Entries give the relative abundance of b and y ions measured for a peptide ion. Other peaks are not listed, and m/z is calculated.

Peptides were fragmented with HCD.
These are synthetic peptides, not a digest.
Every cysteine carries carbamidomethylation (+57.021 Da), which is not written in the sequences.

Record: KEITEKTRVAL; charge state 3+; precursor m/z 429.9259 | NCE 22
132.102/11 y1
203.139/3 y2
258.145/1 b2
280.182/1 y5++
344.229/12 y6++
365.211/3 b6++
371.229/5 b3
408.751/3 y7++
458.309/7 y4
459.274/6 y8++
472.277/3 b4
493.785/2 b8++
515.816/28 y9++
543.319/5 b9++
559.356/32 y5
578.838/23 b10++
580.338/100 y10++
601.319/12 b5
687.451/7 y6

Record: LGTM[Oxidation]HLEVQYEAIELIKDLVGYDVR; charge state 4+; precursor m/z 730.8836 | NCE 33
171.113/5 b2
175.119/23 y1
274.187/100 y2
389.214/12 y3
513.258/6 b9++
532.790/16 y9++
556.255/11 b5
609.299/50 y5
708.367/31 y6
710.396/15 y12++
766.938/16 y13++
802.456/35 y14++
821.452/25 y7
866.978/15 y15++
883.116/16 b23+++
897.450/27 b8
936.479/57 y8
936.481/57 y24+++
948.509/11 y16++
1012.539/10 y17++
1025.508/13 b9
1050.538/12 b18++
1064.573/33 y9
1177.658/19 y10
1419.784/8 y12

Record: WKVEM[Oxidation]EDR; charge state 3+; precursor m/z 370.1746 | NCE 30
158.094/10 b2++
175.119/100 y1
290.146/92 y2
414.250/3 b3
419.188/78 y3
461.719/62 y7++
543.293/2 b4
566.224/33 y4
695.266/68 y5
794.335/37 y6

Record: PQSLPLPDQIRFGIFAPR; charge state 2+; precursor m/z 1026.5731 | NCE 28
175.119/21 y1
226.119/25 b2
272.172/22 y2
313.151/11 b3
426.235/40 b4
602.851/100 y10++
603.361/51 y5
636.372/12 b6
708.891/9 y12++
807.451/10 y7
813.959/33 y14++
848.451/95 b8
870.501/11 y15++
914.017/25 y16++
1076.636/7 y9
1204.695/94 y10
1416.775/10 y12

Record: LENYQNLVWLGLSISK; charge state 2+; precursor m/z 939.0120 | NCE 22
147.113/4 y1
234.145/16 y2
243.134/8 b2
347.229/9 y3
357.177/15 b3
434.261/32 y4
520.240/11 b4
547.345/5 y5
604.366/55 y6
648.299/14 b5
679.396/1 y12++
717.451/32 y7
760.927/2 y13++
762.342/9 b6
817.949/24 y14++
875.426/19 b7
882.470/5 y15++
903.530/100 y8
974.494/32 b8
1002.598/54 y9
1115.682/16 y10
1160.573/14 b9
1229.725/35 y11
1273.658/18 b10
1330.679/6 b11
1357.784/25 y12
1443.763/10 b12
1520.847/10 y13
1530.795/4 b13
1634.890/6 y14
1730.911/1 b15

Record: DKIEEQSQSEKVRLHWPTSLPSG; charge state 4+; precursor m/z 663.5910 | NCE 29
163.071/9 y2
244.129/20 b2
260.124/100 y3
357.213/12 b3
603.315/4 b15+++
625.836/3 y11++
658.341/9 y7
665.341/14 b16+++
731.375/20 b18+++
743.357/5 b6
760.385/40 b19+++
798.080/33 b20+++
844.420/4 y8
904.469/11 b15++
997.508/21 b16++
1019.029/6 y18++
1083.551/5 y19++
1140.074/5 b19++

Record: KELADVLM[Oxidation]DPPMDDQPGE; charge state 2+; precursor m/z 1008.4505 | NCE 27
148.060/1 y1
205.082/6 y2
258.145/1 b2
302.135/100 y3
371.229/3 b3
430.193/3 y4
442.266/4 b4
557.293/5 b5
564.784/1 b10++
656.361/10 b6
736.344/1 b13++
769.445/9 b7
793.857/1 b14++
857.887/4 b15++
888.340/4 y8
906.413/1 b16++
916.481/10 b8
985.393/31 y9
1031.508/37 b9
1100.420/3 y10
1128.561/2 b10
1247.455/1 y11
1356.654/2 b12
1360.540/1 y12
1471.681/1 b13
1586.708/1 b14
1714.766/2 b15

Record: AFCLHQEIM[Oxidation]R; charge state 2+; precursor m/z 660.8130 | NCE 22
175.119/27 y1
379.143/51 b3
415.203/17 y6++
435.238/21 y3
551.760/100 y8++
564.281/27 y4
625.294/36 y9++
692.340/72 y5
757.345/19 b6
829.398/70 y6
886.388/27 b7
942.483/38 y7
999.472/15 b8
1102.513/26 y8
1146.507/17 b9

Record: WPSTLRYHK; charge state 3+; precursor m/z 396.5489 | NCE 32
147.113/66 y1
224.121/1 y3++
284.172/20 y2
358.714/5 y5++
409.238/11 y6++
447.235/9 y3
452.754/29 y7++
501.280/77 y8++
603.336/14 y4
716.420/21 y5
817.468/51 y6
904.500/100 y7

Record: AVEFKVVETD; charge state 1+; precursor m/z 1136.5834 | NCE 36
171.113/100 b2
300.155/97 b3
447.224/17 b4
575.319/12 b5
674.387/49 b6